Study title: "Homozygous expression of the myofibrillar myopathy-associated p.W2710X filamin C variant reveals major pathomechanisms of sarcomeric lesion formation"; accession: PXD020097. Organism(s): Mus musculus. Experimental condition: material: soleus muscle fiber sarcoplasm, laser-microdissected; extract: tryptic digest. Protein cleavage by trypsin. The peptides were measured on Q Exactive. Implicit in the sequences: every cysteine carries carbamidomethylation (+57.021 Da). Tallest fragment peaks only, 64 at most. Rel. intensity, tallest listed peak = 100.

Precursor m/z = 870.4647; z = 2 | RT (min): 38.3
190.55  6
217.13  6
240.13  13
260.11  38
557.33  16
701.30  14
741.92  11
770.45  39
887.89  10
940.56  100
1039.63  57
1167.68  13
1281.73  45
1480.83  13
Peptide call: VCAQNQVGIGRPAELK
Certainty: good
Alternative assignments: none close
Mods: only the fixed ones
Mass error: +0.0 ppm
Explained intensity: 88%
Bond coverage: 7 of 15
Protein match: Titin (Ttn, A2ASS6)
Species: Mus musculus
Precursor neutral mass: 1738.915 Da
Residues the ladder does not order: V1-C2, A3-Q4, G8-I9, G10-R11, P12-K16
Fragment matches:
* 260.11 = b2
* 557.33 = y5
* 701.30 = b6
* 770.45 = y7
* 940.56 = y9
* 1039.63 = y10
* 1167.68 = y11
* 1281.73 = y12
* 1480.83 = y14